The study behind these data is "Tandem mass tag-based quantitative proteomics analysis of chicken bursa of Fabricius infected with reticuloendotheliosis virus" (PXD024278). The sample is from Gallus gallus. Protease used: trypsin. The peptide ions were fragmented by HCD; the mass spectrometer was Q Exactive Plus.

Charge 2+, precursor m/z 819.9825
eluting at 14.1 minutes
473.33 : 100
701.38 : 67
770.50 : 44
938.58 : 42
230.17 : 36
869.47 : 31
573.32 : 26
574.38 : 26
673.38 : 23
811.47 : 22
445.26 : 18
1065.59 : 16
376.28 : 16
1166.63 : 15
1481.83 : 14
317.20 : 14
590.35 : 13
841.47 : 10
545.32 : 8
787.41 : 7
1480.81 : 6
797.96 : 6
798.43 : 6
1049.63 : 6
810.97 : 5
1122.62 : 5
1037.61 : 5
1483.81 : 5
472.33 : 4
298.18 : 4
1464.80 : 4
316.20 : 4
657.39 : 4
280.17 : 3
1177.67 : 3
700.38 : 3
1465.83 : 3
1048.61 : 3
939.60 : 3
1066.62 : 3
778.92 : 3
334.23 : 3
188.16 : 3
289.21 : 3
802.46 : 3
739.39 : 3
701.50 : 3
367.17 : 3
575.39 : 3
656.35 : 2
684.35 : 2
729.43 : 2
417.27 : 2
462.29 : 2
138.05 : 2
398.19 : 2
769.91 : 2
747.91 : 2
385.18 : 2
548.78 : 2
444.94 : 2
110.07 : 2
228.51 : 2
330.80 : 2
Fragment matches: {"376.28": "y1 +K(tmt)", "473.33": "y2 +P", "574.38": "y3 +T", "770.50": "y5 +PV", "938.58": "y7 +PA", "317.20": "b1 +(tmt)-S", "445.26": "b2 +Q", "573.32": "b3 +Q", "701.38": "b4 +Q", "798.43": "b5 +P", "869.47": "b6 +A", "1065.59": "b8 +PV", "1166.63": "b9 +T", "1049.63": "y8-17", "1177.67": "y9-17", "684.35": "b4-17", "289.21": "a1", "417.27": "a2", "545.32": "a3", "673.38": "a4", "841.47": "a6", "810.97": "prec-18(2+)", "811.47": "prec-17(2+)", "280.17": "internal-PVT-18", "298.18": "internal-PVT", "385.18": "internal-QQQ", "230.17": "cleaved tag"}
Best candidate: (tmt)-SQQQPAPVTPK(tmt) (prob. 99%)
Modifications: a TMT 6/10/11-plex tag on the N-terminus and a TMT 6/10/11-plex tag on K11
Formula: C67[13C]8H125N17[15N]2O21
Calculated monoisotopic mass: 1637.9507 Da
Intensity explained: 80%
Precursor neutral mass: 1637.950 Da